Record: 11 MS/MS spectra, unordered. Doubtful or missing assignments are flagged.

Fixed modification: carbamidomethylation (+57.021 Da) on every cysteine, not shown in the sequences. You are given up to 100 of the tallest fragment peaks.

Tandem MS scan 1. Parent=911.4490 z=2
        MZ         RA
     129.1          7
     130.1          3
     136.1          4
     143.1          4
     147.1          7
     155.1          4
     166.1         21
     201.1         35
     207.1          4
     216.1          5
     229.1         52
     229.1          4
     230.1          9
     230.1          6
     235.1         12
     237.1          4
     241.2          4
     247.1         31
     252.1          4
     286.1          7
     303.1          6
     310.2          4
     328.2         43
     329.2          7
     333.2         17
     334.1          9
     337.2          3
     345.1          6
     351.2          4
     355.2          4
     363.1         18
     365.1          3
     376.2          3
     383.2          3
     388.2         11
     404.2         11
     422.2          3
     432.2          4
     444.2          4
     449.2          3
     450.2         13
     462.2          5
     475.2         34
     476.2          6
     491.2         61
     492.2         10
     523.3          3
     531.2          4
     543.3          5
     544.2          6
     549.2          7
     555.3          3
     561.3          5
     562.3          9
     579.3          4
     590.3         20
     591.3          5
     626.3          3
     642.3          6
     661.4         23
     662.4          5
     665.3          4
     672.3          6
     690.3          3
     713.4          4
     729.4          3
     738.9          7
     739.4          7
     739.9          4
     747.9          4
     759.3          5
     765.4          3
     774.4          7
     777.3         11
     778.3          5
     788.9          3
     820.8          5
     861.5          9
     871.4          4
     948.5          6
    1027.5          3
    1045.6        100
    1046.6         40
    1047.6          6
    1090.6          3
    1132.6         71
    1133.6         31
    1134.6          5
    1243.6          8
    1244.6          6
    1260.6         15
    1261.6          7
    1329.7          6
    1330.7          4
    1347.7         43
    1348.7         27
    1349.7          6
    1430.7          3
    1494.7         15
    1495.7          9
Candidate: (ac)-HIVVAKSPVT(ph)S(ph)EPKK, possible
Identified fragments: [(147.1, "y1"), (491.2, "b4"), (492.2, "b4 13C"), (523.3, "y8 2+"), (562.3, "b5"), (661.4, "b11 2+"), (948.5, "y7"), (1027.5, "y8-H2O"), (1045.6, "y8"), (1046.6, "y8 13C"), (1132.6, "y9"), (1133.6, "y9 13C"), (1243.6, "y10-NH3"), (1244.6, "y10-NH3 13C"), (1260.6, "y10"), (1261.6, "y10 13C"), (1430.7, "y12")]

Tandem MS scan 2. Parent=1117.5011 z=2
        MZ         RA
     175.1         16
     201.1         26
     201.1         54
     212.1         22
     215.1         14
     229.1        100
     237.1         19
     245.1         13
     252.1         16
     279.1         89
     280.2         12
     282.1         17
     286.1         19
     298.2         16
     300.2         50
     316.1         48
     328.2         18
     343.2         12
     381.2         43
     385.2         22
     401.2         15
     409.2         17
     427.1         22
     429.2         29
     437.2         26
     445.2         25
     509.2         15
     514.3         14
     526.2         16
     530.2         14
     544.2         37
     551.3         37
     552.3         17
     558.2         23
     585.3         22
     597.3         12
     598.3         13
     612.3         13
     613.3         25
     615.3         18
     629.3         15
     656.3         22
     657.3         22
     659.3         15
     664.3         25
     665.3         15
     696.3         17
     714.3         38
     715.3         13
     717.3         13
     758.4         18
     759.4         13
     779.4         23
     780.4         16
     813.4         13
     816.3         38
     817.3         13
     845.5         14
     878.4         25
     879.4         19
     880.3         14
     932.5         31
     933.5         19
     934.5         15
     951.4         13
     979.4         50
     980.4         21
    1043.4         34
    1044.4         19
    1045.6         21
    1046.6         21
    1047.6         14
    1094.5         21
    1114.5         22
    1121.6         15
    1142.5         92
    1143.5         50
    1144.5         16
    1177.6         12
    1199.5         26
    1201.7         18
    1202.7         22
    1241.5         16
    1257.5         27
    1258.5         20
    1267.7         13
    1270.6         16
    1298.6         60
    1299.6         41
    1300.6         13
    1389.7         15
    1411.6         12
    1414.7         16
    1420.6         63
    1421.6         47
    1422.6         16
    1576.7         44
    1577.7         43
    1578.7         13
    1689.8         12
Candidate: not identified

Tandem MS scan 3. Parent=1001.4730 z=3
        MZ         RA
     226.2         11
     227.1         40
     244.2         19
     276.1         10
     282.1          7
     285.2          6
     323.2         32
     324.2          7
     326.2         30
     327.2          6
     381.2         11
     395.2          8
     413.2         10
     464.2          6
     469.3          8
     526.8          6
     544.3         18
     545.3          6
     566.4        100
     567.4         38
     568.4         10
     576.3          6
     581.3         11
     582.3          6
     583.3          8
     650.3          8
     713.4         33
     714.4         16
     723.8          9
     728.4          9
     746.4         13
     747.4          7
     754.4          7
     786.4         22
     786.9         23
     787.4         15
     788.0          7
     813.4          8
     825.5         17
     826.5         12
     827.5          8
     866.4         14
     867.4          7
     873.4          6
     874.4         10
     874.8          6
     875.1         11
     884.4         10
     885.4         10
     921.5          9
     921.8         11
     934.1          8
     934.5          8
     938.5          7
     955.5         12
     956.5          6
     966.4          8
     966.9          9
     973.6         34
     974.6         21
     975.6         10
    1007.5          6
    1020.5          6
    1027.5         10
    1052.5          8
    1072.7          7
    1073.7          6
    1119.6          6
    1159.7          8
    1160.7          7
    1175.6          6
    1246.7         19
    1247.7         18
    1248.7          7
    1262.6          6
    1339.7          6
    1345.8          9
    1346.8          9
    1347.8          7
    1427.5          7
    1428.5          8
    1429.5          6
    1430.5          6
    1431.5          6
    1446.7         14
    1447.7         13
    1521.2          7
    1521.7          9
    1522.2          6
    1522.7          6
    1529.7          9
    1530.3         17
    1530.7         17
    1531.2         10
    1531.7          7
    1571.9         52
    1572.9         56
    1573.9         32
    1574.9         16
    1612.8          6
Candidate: no peptide assigned

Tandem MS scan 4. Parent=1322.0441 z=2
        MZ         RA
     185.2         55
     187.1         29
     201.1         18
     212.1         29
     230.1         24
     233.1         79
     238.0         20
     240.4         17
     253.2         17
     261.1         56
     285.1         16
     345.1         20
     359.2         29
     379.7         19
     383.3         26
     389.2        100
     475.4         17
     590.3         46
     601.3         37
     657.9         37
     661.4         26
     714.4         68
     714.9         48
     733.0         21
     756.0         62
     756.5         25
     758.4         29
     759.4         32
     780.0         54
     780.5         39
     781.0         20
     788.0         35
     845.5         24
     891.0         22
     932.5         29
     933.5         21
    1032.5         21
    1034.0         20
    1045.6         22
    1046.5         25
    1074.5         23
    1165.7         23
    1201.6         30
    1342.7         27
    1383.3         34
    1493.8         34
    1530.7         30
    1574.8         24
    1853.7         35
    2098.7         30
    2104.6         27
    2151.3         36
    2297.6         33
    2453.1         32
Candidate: no confident match

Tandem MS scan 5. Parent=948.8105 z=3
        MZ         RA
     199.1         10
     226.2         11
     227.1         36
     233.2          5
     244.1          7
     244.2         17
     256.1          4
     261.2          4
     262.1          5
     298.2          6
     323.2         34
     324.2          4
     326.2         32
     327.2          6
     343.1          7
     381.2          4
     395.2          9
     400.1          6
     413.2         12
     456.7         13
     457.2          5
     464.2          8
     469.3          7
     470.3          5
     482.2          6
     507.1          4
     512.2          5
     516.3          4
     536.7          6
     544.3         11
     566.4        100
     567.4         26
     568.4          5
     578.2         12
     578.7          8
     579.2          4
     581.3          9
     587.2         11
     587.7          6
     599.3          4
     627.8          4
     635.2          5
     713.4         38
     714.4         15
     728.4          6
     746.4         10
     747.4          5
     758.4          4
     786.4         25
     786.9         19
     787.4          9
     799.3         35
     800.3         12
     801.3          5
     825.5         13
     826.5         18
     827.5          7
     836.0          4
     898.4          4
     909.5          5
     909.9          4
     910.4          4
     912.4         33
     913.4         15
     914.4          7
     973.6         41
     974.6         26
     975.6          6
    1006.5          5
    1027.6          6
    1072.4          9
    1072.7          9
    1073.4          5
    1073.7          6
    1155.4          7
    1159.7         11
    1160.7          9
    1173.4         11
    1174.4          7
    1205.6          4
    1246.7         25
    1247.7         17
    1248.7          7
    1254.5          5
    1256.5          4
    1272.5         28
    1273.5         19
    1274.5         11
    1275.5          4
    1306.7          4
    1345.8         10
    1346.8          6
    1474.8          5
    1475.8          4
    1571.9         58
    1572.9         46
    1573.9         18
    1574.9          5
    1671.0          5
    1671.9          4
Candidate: unidentified

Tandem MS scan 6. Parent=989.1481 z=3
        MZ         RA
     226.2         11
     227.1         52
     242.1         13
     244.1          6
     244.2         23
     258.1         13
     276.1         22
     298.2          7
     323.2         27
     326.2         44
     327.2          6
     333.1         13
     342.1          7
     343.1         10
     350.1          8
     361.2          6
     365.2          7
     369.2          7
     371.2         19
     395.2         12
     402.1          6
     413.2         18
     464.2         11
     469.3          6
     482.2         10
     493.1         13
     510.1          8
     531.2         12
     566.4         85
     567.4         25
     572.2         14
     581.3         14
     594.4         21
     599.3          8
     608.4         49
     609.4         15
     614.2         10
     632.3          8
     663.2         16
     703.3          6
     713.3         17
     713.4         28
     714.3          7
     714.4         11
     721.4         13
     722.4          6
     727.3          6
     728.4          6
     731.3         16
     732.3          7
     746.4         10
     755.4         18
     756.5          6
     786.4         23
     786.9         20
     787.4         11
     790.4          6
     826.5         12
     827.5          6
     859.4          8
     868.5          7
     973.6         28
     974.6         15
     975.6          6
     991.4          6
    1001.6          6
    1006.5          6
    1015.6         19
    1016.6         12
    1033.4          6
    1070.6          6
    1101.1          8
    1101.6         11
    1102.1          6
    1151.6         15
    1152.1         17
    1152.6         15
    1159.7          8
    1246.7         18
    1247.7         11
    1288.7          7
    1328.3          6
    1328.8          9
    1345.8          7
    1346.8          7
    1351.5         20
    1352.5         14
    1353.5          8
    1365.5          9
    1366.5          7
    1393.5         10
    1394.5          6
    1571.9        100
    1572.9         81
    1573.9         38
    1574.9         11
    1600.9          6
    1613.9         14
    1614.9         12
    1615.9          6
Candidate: unassigned

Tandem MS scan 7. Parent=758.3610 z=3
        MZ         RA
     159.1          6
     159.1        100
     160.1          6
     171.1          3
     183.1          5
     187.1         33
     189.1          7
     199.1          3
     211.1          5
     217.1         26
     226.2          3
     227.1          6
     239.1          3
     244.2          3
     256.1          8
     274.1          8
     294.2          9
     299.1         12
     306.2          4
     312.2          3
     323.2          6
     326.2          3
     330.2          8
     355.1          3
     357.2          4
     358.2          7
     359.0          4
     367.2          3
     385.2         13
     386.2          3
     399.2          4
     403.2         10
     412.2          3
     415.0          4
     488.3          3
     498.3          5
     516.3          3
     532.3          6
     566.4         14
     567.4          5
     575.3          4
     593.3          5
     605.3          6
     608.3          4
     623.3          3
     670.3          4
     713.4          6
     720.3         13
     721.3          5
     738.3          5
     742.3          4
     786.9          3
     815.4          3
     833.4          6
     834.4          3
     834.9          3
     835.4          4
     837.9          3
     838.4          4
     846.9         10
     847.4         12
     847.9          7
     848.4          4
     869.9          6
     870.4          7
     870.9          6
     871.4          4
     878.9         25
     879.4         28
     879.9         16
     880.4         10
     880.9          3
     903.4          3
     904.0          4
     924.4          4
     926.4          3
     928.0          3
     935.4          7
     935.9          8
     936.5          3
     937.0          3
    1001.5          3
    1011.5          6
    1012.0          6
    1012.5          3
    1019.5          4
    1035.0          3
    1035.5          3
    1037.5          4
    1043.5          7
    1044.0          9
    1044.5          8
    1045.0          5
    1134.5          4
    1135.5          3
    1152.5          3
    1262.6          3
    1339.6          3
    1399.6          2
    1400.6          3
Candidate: unknown

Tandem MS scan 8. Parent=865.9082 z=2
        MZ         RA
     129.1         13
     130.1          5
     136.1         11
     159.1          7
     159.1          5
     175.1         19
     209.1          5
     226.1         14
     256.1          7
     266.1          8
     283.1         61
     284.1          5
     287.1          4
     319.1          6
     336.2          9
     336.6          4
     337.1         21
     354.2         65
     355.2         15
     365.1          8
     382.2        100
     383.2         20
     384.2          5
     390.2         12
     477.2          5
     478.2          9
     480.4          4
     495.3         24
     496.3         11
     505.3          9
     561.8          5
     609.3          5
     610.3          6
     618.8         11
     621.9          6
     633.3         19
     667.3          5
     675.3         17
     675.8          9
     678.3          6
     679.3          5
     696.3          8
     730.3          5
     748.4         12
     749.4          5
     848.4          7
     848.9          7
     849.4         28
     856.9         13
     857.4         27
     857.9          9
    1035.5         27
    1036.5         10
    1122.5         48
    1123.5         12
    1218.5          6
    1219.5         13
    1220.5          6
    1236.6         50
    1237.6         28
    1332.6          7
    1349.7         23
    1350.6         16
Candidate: no peptide assigned

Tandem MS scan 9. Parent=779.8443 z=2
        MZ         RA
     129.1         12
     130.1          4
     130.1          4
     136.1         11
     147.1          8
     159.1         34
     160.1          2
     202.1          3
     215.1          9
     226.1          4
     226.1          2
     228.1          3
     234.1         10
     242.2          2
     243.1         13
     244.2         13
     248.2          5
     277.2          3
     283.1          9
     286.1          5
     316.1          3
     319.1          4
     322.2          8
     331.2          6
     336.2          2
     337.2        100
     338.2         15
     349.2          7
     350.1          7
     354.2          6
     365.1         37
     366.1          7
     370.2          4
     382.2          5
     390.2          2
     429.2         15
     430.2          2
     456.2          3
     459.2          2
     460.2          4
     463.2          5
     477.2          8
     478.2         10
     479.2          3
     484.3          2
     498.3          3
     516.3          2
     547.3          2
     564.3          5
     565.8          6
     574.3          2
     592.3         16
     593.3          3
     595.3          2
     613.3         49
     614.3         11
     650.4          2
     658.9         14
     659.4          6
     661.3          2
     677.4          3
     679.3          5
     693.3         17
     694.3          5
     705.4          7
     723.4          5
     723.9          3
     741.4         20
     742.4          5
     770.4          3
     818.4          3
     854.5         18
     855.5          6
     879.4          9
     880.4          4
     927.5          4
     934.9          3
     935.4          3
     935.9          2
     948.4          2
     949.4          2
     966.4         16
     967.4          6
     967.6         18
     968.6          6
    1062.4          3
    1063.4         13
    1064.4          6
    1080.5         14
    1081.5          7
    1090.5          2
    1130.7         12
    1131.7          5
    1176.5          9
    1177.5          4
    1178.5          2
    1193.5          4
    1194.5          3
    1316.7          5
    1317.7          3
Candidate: (ac)-T(ph)SANQTQDIIMSK, possible; else (ac)-TS(ph)ANQTQDIIMSK, possible
Identified fragments, assuming the first: [(129.1, "y1-H2O"), (147.1, "y1"), (234.1, "y2"), (283.1, "a2"), (365.1, "y3"), (366.1, "y3 13C"), (382.2, "b3"), (460.2, "y4-H2O"), (478.2, "y4"), (574.3, "y5-NH3"), (935.4, "y8"), (1063.4, "y9"), (1176.5, "b10-H2O")]

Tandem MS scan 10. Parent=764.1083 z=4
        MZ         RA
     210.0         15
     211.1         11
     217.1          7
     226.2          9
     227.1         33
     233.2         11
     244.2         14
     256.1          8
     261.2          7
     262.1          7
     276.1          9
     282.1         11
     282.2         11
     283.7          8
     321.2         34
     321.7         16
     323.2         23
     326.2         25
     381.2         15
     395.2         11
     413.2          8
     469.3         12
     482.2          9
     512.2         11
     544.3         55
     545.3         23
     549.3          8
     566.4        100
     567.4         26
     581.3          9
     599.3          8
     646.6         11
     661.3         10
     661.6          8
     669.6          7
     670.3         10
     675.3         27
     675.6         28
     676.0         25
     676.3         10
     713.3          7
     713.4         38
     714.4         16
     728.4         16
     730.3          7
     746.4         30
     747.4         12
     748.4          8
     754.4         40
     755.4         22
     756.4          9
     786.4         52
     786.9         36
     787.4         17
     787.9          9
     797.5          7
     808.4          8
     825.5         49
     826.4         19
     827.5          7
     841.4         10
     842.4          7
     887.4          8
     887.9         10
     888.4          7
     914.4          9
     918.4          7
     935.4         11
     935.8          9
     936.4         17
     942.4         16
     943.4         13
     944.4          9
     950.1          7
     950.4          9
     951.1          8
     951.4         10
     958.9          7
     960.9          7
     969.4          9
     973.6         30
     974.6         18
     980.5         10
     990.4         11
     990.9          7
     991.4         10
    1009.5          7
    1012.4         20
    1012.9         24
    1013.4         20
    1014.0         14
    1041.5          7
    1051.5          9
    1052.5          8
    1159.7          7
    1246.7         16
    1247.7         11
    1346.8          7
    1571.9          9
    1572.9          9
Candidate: no peptide assigned

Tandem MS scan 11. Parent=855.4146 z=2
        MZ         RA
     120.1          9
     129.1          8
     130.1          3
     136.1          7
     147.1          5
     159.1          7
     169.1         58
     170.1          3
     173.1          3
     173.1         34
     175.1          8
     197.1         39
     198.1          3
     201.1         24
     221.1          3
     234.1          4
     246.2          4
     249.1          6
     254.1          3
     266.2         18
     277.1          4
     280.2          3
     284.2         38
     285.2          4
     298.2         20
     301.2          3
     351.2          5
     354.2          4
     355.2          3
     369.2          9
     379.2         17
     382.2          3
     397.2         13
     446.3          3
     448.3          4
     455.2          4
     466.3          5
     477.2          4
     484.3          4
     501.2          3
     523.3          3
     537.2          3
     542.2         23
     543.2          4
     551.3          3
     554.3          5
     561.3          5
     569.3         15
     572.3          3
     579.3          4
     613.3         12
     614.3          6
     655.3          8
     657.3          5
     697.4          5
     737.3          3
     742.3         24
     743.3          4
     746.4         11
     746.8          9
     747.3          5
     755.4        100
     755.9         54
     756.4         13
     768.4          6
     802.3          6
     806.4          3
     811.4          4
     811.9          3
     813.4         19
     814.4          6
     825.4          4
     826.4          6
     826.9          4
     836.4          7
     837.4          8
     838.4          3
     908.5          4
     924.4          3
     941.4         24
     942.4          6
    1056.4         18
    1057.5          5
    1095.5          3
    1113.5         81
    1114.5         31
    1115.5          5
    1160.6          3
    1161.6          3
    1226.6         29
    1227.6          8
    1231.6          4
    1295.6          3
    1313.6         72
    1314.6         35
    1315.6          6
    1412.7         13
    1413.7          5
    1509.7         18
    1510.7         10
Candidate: no confident match

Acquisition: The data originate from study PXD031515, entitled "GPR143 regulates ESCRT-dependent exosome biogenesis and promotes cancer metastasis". Sample: Homo sapiens. Which instrument? Q Exactive. Fragments were measured at unit resolution, so match them within 0.5 m/z.